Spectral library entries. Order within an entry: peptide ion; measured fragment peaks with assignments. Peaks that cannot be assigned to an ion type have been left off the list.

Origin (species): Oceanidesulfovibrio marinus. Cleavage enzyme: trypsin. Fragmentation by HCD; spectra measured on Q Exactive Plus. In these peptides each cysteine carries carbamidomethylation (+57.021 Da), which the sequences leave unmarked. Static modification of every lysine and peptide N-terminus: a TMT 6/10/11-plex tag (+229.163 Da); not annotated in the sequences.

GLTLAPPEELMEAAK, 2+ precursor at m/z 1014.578
685.4431; 999 b5
1343.7058; 573 y10
614.4062; 382 b4
230.1698; 209 intact tag
376.2745; 187 y1
501.3219; 185 b3
672.3565; 169 y10++
400.2748; 131 b2
518.3489; 113 y3
447.3119; 97 y2
1414.7437; 97 y11
473.3274; 79 a3
657.4476; 77 a5
1246.6534; 68 y9
586.4124; 62 a4
372.2798; 58 a2
287.1907; 51 b1
647.3901; 44 y4
596.3958; 41 b4-H2O
1005.5733; 39 prec-H2O++
778.4306; 38 y5
891.5154; 37 y6
1020.5620; 30 y7
1527.8232; 30 y12
1628.8771; 25 y13
1510.7906; 24 b12
Match confidence: 99%

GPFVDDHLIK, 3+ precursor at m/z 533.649
110.0715; 999 imm H
489.3593; 804 y2
376.2751; 555 y1
860.4341; 453 b6
499.2502; 404 b7++
602.4427; 371 y3
230.1700; 197 intact tag
745.4069; 187 b5
253.0928; 136 int. DH
531.3129; 110 b3
370.2544; 110 y4++
555.7919; 84 b8++
427.7680; 81 y5++
225.0980; 70 int. DH-CO
527.6452; 68 prec-H2O+++
630.3805; 64 b4
366.1766; 59 int. DHL
490.2460; 58 b7-H2O++
251.1500; 48 int. HL
223.1552; 46 int. HL-CO
120.0809; 45 imm F
287.1911; 43 b1
602.3882; 27 a4
Match confidence: 99%